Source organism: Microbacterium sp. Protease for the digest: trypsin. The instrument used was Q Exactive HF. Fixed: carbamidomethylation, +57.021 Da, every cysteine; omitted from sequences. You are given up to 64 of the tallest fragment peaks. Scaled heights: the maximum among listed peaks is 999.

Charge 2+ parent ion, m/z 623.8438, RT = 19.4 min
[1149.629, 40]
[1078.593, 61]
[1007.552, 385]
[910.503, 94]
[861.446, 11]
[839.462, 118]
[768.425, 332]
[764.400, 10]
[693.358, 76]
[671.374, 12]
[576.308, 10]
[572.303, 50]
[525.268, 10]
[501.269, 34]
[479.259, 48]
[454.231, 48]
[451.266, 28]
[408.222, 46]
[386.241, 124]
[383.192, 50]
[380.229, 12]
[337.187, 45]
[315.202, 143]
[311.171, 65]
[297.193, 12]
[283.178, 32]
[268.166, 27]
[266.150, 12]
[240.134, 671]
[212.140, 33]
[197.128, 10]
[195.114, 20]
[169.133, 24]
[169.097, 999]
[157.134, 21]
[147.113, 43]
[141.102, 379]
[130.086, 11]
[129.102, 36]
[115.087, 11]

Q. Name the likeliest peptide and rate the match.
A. PAAPAAPVADAPAK (99%)

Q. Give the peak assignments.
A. 129.102: y1-H2O; 130.086: y1-NH3; 141.102: a2; 147.113: y1; 169.097: b2; 169.133: int(PV-CO); 197.128: int(PV); 212.140: a3; 240.134: b3; 268.166: int(APV); 297.193: y3-H2O; 311.171: int(AAPA); 315.202: y3; 337.187: b4; 380.229: a5; 383.192: int(PVAD); 386.241: y4; 408.222: b5; 451.266: a6; 454.231: int(PVADA); 479.259: b6; 501.269: y5; 572.303: y6; 576.308: b7; 671.374: y7; 768.425: y8; 839.462: y9; 861.446: b10; 910.503: y10; 1007.552: y11; 1078.593: y12; 1149.629: y13

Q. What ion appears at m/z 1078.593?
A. m/z 1078.593 represents y12, namely the last 12 residues (APAAPVADAPAK), charge 1+.

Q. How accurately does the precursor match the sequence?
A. The calculated m/z comes out at 623.8431, for an error of +1.1 ppm.